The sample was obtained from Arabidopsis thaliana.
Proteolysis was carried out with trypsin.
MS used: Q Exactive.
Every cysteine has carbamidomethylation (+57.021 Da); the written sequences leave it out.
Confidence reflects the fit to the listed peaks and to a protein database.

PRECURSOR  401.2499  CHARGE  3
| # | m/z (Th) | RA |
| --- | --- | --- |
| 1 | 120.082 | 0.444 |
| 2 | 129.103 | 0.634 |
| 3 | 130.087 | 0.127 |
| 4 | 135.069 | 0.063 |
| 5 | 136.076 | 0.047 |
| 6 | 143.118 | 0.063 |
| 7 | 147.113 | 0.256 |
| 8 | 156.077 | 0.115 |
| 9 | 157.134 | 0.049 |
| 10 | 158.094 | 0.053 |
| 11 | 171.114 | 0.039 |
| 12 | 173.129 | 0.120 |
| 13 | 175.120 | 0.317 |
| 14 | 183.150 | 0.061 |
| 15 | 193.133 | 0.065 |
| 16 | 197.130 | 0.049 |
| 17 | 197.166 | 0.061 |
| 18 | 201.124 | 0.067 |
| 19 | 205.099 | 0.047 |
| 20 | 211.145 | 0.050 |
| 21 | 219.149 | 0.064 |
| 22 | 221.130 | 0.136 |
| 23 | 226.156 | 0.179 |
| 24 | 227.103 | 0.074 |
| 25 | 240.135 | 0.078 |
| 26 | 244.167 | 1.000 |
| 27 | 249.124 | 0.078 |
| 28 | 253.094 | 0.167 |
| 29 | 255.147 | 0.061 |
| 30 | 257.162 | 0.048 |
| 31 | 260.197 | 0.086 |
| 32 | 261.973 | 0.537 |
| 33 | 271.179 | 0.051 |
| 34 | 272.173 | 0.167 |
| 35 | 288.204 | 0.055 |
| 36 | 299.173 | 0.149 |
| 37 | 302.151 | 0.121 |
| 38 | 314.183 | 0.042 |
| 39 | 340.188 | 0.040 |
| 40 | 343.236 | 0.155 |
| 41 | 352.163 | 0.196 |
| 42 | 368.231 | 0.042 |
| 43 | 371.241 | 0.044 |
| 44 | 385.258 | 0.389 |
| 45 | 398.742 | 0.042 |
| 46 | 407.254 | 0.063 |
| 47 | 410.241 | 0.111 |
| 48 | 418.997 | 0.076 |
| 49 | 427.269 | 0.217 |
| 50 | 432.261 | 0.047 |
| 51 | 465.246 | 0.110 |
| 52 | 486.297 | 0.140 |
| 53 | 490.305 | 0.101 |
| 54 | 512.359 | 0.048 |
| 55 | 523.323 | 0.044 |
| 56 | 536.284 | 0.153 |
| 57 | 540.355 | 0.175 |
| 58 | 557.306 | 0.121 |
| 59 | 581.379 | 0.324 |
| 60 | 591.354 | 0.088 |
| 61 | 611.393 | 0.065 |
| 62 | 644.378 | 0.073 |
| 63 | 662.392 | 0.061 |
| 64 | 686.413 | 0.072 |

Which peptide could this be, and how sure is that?
KQGLLATFVPK [99%]

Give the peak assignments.
y1 +K (147.113) | y2 +P (244.167) | y3 +V (343.236) | y4 +F (490.305) | y5 +T (591.354) | y6 +A (662.392) | b2 +KQ (257.162) | b3 +G (314.183) | b4 +L (427.269) | b5 +L (540.355) | b6 +A (611.393) | y1-H2O (129.103) | y1-NH3 (130.087) | y2-H2O (226.156) | y6-H2O (644.378) | b2-NH3 (240.135) | b4-NH3 (410.241) | b5-NH3 (523.323) | a5 (512.359) | int. QGL (299.173) | imm F (120.082)